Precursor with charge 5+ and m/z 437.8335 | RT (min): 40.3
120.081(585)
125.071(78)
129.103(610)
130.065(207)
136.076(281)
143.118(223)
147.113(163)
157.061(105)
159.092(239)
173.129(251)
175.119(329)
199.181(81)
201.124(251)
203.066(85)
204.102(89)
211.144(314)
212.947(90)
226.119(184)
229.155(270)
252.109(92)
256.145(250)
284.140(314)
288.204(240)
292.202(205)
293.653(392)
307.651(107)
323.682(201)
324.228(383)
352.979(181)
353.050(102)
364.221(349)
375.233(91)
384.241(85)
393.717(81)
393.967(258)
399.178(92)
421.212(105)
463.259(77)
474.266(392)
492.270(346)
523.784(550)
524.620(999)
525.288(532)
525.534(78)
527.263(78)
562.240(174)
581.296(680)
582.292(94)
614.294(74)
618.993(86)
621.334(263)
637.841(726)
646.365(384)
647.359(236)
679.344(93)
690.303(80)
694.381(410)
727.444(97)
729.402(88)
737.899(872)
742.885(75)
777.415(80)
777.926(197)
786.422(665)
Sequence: SDKPWPSLLDKEREESLR
Match probability: 99%
Formula: C95H153N27O32
Monoisotopic mass: 2184.1175 Da
Cleavages seen: 11 of 17
Source protein: NF-kappa-B-activating protein (NKAP, Q8N5F7)
Residues: 110-127
Stretches of unproven order: S1-D2, P4-W5, K11-E15
Explained peaks:
524.620 y13+++
737.899 y12++
637.841 y10++
581.296 y9++
786.422 y13++
523.784 y8++
694.381 y11++
492.270 y12+++
175.119 y1
284.140 PW internal
173.129 SL-CO internal
201.124 SL internal
256.145 PW-CO internal
288.204 y2
159.092 immonium W
307.651 b5++
375.233 y3
618.993 y15+++
203.066 b2
777.415 y13-H2O++
527.263 DKPW internal
463.259 y11+++
614.294 b5

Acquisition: The specimen is from Homo sapiens. Fragmentation mode: HCD.